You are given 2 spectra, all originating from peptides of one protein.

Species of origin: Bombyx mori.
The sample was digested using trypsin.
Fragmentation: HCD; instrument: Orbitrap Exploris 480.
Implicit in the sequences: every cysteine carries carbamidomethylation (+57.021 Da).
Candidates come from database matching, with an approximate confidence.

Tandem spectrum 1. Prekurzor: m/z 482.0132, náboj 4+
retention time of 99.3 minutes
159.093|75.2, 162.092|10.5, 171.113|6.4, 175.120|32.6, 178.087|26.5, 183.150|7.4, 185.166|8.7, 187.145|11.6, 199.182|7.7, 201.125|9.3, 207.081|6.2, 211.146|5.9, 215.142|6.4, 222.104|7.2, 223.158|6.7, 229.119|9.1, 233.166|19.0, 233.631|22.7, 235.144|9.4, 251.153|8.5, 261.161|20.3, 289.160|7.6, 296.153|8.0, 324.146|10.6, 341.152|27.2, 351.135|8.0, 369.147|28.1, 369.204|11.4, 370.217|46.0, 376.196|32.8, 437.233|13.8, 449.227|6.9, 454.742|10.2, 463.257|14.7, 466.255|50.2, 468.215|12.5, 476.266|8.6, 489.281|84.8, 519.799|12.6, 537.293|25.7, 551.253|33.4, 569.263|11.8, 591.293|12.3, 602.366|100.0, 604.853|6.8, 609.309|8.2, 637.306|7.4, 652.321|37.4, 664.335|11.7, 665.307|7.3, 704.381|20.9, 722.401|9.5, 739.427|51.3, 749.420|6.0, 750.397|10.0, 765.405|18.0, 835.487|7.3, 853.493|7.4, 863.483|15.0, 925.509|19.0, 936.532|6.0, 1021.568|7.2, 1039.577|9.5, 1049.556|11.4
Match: M[Oxidation]SQRPTGILWHLLSNR
Conf.: confident
Marked peaks:
- 159.093: imm(W)
- 171.113: int GI
- 175.120: y1
- 201.125: int LS
- 207.081: a2
- 223.158: int HL-CO
- 251.153: int HL
- 296.153: int WH-CO
- 324.146: int WH
- 370.217: y6^2+
- 376.196: y3
- 437.233: int LWH
- 454.742: y7-NH3^2+
- 463.257: y7^2+
- 489.281: y4
- 519.799: y8^2+
- 602.366: y5
- 604.853: y10^2+
- 722.401: y6-NH3
- 739.427: y6
- 925.509: y7
- 936.532: b9-CH4SO
- 1021.568: y8-NH3

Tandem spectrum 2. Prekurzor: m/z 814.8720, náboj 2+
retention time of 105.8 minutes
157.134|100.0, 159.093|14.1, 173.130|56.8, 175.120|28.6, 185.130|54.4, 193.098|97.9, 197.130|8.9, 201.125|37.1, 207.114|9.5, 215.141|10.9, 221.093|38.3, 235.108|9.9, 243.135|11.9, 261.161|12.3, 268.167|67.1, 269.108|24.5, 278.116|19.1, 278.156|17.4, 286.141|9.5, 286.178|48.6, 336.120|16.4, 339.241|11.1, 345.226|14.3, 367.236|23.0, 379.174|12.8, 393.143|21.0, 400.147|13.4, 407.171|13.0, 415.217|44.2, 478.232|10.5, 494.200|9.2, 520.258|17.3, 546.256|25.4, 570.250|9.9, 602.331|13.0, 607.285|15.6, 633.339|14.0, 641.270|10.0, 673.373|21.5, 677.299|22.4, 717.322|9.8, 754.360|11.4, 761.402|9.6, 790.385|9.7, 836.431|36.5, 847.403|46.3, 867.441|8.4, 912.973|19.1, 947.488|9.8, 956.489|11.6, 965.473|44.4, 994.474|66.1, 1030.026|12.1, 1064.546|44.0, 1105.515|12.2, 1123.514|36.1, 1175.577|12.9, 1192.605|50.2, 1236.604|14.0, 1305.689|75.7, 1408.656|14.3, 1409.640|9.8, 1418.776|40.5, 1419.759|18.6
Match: GYGDLEFGLMMHMK
Conf.: confident
Marked peaks:
- 193.098: a2
- 221.093: b2
- 278.116: b3
- 278.156: y2
- 286.141: int GDL
- 336.120: int YGD
- 393.143: b4
- 400.147: int MMH
- 415.217: y3
- 546.256: y4
- 677.299: y5
- 790.385: y6
- 847.403: y7
- 994.474: y8
- 1105.515: y9-H2O
- 1123.514: y9
- 1236.604: y10
- 1408.656: y12
Further peaks fit a co-eluting peptide: AITVFSPDGHLLQVEYAQEAVR/3 at m/z 815.10, with y1 175.120, b2 185.130, b3 286.178, y3 345.226, y5 602.331, y6 673.373, y7 836.431, y8 965.473, y9 1064.546, y10 1192.605, y11 1305.689, y12 1418.776

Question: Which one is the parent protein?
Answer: Methenyltetrahydrofolate synthase domain-containing protein (A0A8R2AK25).

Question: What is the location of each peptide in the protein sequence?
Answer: GYGDLEFGLMMHMK (177-190), MSQRPTGILWHLLSNR (238-253).

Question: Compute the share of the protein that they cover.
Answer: Sequence coverage is 6% (30 of 477 residues).